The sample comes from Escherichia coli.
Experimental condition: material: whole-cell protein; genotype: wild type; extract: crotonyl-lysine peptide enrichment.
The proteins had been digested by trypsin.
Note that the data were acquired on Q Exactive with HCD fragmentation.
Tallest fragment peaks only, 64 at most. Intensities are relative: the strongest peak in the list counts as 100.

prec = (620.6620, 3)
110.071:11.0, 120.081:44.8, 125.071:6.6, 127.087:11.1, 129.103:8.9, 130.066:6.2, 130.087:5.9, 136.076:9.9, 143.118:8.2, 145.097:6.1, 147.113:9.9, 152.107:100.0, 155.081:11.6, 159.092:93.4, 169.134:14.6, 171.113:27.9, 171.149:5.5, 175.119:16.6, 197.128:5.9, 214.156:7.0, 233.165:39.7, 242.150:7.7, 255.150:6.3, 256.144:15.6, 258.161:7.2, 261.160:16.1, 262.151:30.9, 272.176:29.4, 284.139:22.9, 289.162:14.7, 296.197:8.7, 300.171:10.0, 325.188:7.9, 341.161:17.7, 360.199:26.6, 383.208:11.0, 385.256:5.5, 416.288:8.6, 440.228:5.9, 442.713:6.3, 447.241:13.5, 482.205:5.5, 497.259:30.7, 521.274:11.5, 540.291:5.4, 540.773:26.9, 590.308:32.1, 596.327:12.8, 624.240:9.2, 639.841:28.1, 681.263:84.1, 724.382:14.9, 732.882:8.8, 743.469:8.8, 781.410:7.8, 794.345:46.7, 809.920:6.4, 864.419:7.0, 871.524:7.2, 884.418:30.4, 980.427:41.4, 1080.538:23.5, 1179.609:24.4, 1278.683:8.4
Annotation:
mz,ion
159.092,imm W
590.308,y10 2+
497.259,y5
884.418,y8
639.841,y11 2+
171.113,b2
540.773,y9 2+
360.199,y4
1179.609,y10
1080.538,y9
341.161,int GPW
175.119,y1
724.382,y7
289.162,y3
596.327,y6
110.071,imm H
383.208,int PWV
732.882,y12 2+
1278.683,y11
143.118,a2
781.410,y13 2+
242.150,b3
214.156,a3
809.920,y14 2+
442.713,y8 2+
440.228,int GPWV
Putative peptide: IGAGPWVVK[+68.0262]C[+57.0215]QVHAGGR (almost certain)
PTMs: crotonylation on K9 and carbamidomethylation on C10
Elemental formula: C83H130N26O21S
Calculated mass: 1858.9625 Da
Precursor mass error: +0.9 ppm
Taxon: Escherichia coli
Observed mass: 1858.964 Da
Order not shown by the fragments: I1-G2
Likely interfering peptide: FLWIGC[+57.0215]SDSR (2+), giving b2 261.160, y2 262.151, b3 447.241, y5 624.240, y6 681.263, y7 794.345, y8 980.427